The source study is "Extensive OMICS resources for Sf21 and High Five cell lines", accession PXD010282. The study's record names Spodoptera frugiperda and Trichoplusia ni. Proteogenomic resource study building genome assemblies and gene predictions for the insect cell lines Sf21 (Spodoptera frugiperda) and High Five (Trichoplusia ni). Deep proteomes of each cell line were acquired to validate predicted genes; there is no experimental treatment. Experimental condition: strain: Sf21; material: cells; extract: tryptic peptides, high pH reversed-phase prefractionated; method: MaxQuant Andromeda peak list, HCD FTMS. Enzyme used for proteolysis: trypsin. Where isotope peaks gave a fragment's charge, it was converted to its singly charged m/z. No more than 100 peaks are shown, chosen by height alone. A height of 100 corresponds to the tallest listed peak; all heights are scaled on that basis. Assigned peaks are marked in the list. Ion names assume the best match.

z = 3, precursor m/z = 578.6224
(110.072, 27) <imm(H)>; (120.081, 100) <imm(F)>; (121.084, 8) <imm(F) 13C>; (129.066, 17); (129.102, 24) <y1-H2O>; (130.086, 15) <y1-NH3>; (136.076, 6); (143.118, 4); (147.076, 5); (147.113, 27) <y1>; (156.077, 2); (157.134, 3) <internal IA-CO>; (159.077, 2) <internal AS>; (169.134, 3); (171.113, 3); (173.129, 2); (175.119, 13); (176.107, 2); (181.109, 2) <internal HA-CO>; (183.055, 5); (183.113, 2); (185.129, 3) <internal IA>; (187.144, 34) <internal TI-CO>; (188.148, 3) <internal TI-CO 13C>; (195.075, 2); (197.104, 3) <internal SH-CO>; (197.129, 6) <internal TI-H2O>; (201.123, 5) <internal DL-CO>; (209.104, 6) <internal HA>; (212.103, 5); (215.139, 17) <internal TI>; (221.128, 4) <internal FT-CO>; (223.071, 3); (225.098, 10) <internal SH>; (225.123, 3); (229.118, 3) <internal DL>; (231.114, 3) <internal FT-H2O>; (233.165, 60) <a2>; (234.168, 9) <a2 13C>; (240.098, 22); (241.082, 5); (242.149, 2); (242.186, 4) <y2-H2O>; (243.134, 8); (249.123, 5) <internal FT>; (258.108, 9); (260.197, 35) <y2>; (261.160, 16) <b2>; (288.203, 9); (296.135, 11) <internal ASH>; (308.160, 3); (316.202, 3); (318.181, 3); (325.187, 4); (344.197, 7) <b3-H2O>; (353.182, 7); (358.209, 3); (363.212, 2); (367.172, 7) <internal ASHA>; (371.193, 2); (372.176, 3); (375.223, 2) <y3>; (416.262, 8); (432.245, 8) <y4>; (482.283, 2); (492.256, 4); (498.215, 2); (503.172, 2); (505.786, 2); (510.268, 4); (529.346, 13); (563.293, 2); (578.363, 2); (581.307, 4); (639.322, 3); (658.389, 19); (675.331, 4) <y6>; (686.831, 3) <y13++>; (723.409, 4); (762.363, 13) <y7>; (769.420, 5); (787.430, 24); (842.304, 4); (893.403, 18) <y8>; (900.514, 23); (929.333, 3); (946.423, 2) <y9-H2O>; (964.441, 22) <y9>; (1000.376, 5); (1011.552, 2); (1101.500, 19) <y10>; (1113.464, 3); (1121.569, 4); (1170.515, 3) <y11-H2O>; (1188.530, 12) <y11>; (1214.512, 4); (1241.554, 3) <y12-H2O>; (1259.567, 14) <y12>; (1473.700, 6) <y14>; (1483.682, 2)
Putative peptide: LFTIASHAMSNEGDLK
How sure: very high
Chemical formula: C75H120N20O25S
Matched intensity: 65%
Bonds covered: 13 of 15
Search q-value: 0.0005
Order not shown by the fragments: L1-F2, N11-E12